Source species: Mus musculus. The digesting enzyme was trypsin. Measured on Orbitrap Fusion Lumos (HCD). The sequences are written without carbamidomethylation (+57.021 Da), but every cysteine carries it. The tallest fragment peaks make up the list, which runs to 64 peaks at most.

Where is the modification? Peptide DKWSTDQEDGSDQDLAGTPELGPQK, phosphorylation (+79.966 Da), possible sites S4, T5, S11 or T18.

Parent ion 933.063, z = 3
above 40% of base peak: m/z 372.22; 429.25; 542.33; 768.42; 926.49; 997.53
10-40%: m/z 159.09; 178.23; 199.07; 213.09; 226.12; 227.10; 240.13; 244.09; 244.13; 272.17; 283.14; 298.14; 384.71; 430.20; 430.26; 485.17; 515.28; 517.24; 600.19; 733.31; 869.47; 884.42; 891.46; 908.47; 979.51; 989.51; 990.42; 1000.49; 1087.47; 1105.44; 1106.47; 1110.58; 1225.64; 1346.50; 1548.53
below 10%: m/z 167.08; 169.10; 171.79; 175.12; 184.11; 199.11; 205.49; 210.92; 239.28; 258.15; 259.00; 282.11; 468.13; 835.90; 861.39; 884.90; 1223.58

Ion(s) b6 at 733.31, b8 at 990.42 and b9 at 1105.44: match for S11, no match for T5. Looking at b4 at 517.24, b6 at 733.31 and b8 at 990.42, the match is with S11, not with S4. y8 at 869.47, y9 at 926.49 and y10 at 997.53 will fit S11 but will not fit T18. Modification site S11, peptide DKWSTDQEDGS[Phospho]DQDLAGTPELGPQK.

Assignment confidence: 0.99
Interpreted peaks:
- 768.42: y7
- 429.25: y4
- 997.53: y10
- 926.49: y9
- 542.33: y5
- 372.22: y3
- 226.12: b2-H2O
- 244.13: b2
- 227.10: b2-NH3
- 869.47: y8
- 244.09: internal DQ
- 283.14: internal GPQ
- 159.09: W immonium
- 979.51: y10-H2O
- 733.31: b6
- 908.47: y9-H2O
- 517.24: b4
- 430.20: b3
- 384.71: y7++
- 990.42: b8
- 1225.64: y12
- 1346.50: b12-H3PO4
- 1105.44: b9
- 199.11: internal TP
- 258.15: y2-NH3